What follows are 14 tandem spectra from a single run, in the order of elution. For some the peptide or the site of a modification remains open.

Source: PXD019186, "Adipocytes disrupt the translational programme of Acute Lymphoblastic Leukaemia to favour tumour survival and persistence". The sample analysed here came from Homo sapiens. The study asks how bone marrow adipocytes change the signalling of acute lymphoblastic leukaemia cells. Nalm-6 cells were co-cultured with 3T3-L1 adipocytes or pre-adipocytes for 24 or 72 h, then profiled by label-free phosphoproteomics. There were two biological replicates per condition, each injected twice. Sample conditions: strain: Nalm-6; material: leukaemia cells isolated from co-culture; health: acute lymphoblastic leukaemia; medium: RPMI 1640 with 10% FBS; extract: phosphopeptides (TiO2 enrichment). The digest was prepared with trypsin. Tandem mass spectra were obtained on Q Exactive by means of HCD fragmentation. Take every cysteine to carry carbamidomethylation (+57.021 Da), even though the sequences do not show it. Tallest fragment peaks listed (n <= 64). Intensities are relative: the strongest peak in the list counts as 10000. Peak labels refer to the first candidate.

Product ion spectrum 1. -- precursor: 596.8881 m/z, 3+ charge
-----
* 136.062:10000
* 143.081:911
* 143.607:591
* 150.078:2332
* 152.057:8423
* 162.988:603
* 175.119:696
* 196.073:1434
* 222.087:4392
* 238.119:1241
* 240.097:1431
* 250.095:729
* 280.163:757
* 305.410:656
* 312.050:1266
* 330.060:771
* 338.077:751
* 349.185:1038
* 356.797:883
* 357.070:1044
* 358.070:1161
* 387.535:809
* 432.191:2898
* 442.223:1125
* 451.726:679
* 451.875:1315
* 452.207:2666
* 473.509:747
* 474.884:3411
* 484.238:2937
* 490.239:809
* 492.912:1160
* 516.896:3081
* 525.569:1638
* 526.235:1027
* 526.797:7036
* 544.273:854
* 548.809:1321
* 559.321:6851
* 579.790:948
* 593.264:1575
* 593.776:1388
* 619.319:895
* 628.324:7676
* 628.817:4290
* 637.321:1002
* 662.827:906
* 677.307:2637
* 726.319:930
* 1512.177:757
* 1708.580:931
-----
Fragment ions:
y1 175.119
y3 349.185
y5 559.321
y5++ 280.163
y6 726.319
y7++ 432.191
y10++ 593.264
y12++ 677.307
y12+++ 451.875
y10-H3PO4++ 544.273
y11-H3PO4++ 579.790
y12-H3PO4++ 628.324
b3-H3PO4 338.077
Shortlist:
1. S[Phospho]TS[Phospho]PAGQHHS[Phospho]PISSR, leaning
2. ST[Phospho]S[Phospho]PAGQHHS[Phospho]PISSR, doubtful
3. S[Phospho]T[Phospho]SPAGQHHS[Phospho]PISSR, doubtful
Taxon: Homo sapiens

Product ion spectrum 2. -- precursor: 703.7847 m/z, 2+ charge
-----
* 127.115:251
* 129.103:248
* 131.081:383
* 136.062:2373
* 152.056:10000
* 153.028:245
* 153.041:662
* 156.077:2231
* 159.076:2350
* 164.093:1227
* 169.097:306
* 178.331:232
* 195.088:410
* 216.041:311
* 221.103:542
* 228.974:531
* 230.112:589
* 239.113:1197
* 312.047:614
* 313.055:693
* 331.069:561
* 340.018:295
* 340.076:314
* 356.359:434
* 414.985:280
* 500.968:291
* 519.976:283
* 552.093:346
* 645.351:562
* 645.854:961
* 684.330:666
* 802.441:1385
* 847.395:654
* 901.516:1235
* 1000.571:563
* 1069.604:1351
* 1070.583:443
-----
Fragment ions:
y1 156.077
y6 684.330
y7 847.395
b2 159.076
b3 230.112
a2 131.081
Shortlist:
1. TGAS[Phospho]YYGEQTLH, tentative
2. TGASY[Phospho]YGEQTLH, tentative
Taxon: Homo sapiens

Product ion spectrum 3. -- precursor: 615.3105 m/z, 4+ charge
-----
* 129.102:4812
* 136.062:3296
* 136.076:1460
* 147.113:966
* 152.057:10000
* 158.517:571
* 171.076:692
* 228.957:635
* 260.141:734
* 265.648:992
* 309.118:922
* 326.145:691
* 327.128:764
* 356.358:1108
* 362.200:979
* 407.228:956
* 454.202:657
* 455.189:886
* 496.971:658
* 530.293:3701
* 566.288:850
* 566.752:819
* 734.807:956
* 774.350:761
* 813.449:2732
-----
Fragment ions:
y1 147.113
y3 362.200
y5 530.293
y5++ 265.648
y8 813.449
y8++ 407.228
y1-H2O 129.102
b3-H2O 326.145
b3-NH3 327.128
b4-H2O 454.202
b4-NH3 455.189
Shortlist:
1. QSQQPMKPIS[Phospho]PVKDPVSPASQK at M+1, tentative

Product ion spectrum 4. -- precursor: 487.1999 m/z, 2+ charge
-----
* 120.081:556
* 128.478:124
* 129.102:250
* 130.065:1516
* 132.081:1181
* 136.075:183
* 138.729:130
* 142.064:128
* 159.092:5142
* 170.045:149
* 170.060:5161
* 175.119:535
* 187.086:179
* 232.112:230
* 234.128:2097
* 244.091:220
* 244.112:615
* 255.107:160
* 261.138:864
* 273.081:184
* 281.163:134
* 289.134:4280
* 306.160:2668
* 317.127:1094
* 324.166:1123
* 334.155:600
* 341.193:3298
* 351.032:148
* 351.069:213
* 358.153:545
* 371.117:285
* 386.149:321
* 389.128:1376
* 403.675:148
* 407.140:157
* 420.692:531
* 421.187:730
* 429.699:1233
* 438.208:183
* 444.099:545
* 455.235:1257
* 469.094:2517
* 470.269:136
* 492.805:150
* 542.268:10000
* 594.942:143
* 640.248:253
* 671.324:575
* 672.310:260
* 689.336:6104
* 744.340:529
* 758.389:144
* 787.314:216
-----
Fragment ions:
y1 175.119
y5 640.248
y6 787.314
b2 334.155
b3 421.187
y3-H3PO4 341.193
y4-H3PO4 455.235
y5-H3PO4 542.268
y6-H3PO4 689.336
a2 306.160
precursor-H3PO4++ 438.208
Imm-F 120.081
Imm-W 159.092
Shortlist:
1. WFSNPS[Phospho]R, confident
Formula: C41H57N12O14P; Taxon: Homo sapiens

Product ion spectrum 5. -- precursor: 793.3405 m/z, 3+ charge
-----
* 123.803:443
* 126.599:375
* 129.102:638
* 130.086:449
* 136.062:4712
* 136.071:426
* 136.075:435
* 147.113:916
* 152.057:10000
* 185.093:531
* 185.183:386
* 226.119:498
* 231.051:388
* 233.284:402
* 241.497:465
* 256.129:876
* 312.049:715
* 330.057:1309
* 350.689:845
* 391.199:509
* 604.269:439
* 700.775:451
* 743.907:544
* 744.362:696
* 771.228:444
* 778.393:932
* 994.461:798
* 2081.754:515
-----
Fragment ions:
y1 147.113
y8 778.393
y10 994.461
b2 185.093
b3 256.129
y1-H2O 129.102
y1-NH3 130.086
Imm-Y 136.075
Shortlist:
1. SPAYT[Phospho]PQNLDSESESGSSIAEK at M+1, doubtful
2. SPAYTPQNLDS[Phospho]ESESGSSIAEK at M+1, doubtful
3. SPAY[Phospho]TPQNLDSESESGSSIAEK at M+1, doubtful

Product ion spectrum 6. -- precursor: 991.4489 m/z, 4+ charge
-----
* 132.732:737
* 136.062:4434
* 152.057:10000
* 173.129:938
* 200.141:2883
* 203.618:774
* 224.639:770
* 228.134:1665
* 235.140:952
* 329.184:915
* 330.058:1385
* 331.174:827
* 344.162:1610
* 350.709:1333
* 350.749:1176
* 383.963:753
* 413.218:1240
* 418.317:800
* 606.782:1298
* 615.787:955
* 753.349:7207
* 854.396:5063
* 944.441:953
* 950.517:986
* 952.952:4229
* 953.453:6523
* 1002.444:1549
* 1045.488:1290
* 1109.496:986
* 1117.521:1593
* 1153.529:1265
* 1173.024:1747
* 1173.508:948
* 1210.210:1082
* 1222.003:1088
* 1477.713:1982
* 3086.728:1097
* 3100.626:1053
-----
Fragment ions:
y3 413.218
y6 753.349
y7 854.396
y8 953.453
y13 1477.713
y20++ 1109.496
b2 228.134
b10 1045.488
y18-H3PO4++ 952.952
y22-H3PO4++ 1117.521
y23-NH3++ 1222.003
a2 200.141
internal SIQ 329.184
internal PVM[Oxidation] 344.162
Shortlist:
1. QVPVM[Oxidation]QGTGMQGASIQGGSQPGGFS[Phospho]PGQNQVTPQDHEK at M+2, fairly confident
Formula: C161H255N50O61PS2; Taxon: Homo sapiens

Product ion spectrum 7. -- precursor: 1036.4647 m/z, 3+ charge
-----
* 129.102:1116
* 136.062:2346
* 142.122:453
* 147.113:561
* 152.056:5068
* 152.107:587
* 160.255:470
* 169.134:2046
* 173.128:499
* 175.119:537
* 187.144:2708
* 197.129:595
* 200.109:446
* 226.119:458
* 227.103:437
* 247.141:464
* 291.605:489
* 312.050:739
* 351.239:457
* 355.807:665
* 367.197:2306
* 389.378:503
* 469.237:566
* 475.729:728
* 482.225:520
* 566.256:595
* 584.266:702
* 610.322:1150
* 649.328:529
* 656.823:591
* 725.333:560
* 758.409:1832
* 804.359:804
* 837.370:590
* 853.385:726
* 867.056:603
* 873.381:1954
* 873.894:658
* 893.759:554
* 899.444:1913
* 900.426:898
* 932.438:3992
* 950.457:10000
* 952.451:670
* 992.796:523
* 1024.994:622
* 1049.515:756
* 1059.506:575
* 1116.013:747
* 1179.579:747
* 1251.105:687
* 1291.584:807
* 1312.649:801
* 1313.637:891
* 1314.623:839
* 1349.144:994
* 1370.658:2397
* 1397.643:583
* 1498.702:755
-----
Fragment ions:
y1 147.113
y3 367.197
y4 482.225
y5 610.322
y6 725.333
y8 950.457
y8++ 475.729
y9 1049.515
b12 1397.643
y1-H2O 129.102
y8-H2O 932.438
y20-H3PO4++ 1116.013
b2-H3PO4 197.129
internal PQDK 469.237
internal PQDKD 584.266
Shortlist:
1. LT[Phospho]PVSLSNS[Phospho]PIKGADCQEVPQDKDGYK at M+1, tentative
2. LTPVS[Phospho]LSNS[Phospho]PIKGADCQEVPQDKDGYK at M+1, doubtful
3. LTPVSLS[Phospho]NS[Phospho]PIKGADCQEVPQDKDGYK at M+1, doubtful
4. LT[Phospho]PVS[Phospho]LSNSPIKGADCQEVPQDKDGYK at M+1, doubtful

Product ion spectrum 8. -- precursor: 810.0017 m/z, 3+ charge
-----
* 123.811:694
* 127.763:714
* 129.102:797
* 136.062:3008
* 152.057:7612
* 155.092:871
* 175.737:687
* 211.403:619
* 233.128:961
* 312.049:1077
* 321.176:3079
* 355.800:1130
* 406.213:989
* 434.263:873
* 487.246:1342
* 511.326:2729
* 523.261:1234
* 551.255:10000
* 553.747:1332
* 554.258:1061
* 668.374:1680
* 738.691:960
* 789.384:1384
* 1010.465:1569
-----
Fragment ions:
y3 321.176
y4 434.263
y6 668.374
y10++ 553.747
b5 551.255
y1-H2O 129.102
a5 523.261
Shortlist:
1. HQDGLPYIDDS[Phospho]PSSS[Phospho]PHLSSK at M+1, tentative
2. HQDGLPYIDDS[Phospho]PS[Phospho]SSPHLSSK at M+1, doubtful
3. HQDGLPYIDDS[Phospho]PSS[Phospho]SPHLSSK at M+1, doubtful
4. HQDGLPY[Phospho]IDDSPSSS[Phospho]PHLSSK at M+1, doubtful

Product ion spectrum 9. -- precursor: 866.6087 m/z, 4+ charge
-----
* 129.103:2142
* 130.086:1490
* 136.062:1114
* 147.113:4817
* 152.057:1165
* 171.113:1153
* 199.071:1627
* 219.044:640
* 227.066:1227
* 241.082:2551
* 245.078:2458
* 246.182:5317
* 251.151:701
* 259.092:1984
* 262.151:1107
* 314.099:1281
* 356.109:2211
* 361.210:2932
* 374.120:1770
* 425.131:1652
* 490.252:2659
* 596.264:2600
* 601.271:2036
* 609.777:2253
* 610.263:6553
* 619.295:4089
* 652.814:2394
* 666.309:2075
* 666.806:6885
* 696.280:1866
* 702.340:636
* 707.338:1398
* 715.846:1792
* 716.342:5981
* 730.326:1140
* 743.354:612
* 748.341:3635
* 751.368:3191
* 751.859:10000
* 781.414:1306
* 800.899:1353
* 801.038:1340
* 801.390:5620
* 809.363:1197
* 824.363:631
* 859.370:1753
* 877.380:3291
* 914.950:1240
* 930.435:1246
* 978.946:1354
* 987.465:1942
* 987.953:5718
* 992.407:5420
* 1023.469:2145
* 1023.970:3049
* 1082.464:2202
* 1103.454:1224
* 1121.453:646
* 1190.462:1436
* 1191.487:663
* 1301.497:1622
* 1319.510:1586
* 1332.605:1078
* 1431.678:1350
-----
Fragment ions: none made
Shortlist: unknown

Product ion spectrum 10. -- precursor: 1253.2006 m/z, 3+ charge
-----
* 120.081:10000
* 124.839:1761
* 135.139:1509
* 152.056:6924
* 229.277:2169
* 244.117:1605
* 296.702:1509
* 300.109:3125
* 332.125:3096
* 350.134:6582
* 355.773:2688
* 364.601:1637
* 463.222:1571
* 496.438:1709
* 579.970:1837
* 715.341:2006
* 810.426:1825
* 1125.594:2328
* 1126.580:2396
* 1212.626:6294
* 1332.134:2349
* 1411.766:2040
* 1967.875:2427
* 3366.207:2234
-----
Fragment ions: none made
Shortlist: none found

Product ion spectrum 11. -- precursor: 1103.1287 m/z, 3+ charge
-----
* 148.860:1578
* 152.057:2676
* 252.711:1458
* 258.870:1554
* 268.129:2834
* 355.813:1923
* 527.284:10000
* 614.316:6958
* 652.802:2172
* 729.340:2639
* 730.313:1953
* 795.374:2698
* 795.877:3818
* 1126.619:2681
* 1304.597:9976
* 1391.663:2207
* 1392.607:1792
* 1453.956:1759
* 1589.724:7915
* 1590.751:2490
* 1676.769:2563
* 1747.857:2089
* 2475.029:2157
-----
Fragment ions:
y5 527.284
y6 614.316
y7 729.340
y12 1304.597
y12++ 652.802
y15 1589.724
y15++ 795.374
y16 1676.769
b7-H3PO4 730.313
y15++ M+1 795.877
Shortlist:
1. ALS[Phospho]EEM[Oxidation]ADTLEEGSASPTSPDYSLDSPGPEK at M+1, tentative
2. ALSEEM[Oxidation]ADT[Phospho]LEEGSASPTSPDYSLDSPGPEK at M+1, doubtful
3. ALSEEM[Oxidation]ADTLEEGS[Phospho]ASPTSPDYSLDSPGPEK at M+1, doubtful

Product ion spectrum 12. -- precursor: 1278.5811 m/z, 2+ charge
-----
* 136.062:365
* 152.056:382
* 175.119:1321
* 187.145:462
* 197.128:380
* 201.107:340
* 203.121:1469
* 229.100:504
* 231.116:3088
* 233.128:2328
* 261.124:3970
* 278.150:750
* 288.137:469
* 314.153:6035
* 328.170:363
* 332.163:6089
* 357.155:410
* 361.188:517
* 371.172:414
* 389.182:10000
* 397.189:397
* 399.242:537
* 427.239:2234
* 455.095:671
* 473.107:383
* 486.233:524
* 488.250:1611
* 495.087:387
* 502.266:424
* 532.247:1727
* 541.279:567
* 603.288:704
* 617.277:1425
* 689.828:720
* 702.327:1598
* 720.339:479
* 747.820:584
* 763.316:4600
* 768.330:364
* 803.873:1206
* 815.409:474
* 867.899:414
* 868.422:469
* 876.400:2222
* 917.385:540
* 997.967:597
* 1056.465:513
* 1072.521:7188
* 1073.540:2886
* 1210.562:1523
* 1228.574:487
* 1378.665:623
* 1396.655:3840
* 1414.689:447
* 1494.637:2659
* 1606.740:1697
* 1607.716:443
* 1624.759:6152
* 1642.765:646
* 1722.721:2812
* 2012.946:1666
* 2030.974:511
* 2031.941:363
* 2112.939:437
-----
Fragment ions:
y1 175.119
y5 532.247
y6 603.288
y7 763.316
y8 876.400
y10 1072.521
y14 1494.637
y14++ 747.820
y16 1722.721
b2 231.116
b3 332.163
y12-H3PO4 1228.574
y14-H3PO4 1396.655
y16-H3PO4 1624.759
y17-NH3++ 917.385
y19-H3PO4 2012.946
b3-H2O 314.153
b4-H2O 427.239
b7-H2O 815.409
a2 203.121
internal PV 197.128
internal PM-CO 201.107
internal PM 229.100
internal PY-CO 233.128
internal PY 261.124
internal PYQ 389.182
internal PMPA 397.189
internal PYQP 486.233
internal IPYQ 502.266
internal PVICA 541.279
internal PYQPM 617.277
Shortlist:
1. VMTIPYQPMPASS[Phospho]PVICAGGQDR at M+1, fairly confident
2. VMTIPYQPMPAS[Phospho]SPVICAGGQDR at M+1, doubtful
Formula: C106H172N29O36PS3; Taxon: Homo sapiens

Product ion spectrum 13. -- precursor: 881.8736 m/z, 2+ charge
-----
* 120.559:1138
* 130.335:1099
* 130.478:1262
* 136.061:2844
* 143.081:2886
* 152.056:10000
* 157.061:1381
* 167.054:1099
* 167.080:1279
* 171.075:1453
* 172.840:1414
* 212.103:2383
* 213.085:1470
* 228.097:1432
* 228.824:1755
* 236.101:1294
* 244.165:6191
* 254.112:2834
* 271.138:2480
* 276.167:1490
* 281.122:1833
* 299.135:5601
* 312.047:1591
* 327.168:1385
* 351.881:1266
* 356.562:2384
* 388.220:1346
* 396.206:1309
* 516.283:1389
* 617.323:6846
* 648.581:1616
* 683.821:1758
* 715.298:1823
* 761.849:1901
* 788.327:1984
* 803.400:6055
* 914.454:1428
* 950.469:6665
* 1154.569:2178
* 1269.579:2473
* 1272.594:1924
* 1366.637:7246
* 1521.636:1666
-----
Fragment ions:
y2 244.165
y4 388.220
y6 617.323
y7 803.400
y8 950.469
y10 1154.569
y11 1269.579
y12 1366.637
y12++ 683.821
b2 143.081
y14-H3PO4++ 761.849
b3-H2O 212.103
b4-H3PO4 299.135
b8-H3PO4 715.298
internal PD 213.085
Shortlist:
1. AASS[Phospho]PDGFFWTQGSPK, tentative
2. AAS[Phospho]SPDGFFWTQGSPK, tentative
Taxon: Homo sapiens

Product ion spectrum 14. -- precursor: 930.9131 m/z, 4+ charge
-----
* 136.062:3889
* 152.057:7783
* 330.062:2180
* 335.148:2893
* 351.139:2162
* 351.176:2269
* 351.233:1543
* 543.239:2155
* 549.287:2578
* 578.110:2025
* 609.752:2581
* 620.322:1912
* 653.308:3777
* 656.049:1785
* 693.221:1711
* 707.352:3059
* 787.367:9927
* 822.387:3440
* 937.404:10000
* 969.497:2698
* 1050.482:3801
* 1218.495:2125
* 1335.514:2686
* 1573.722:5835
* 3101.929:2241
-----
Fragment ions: none made
Shortlist: unknown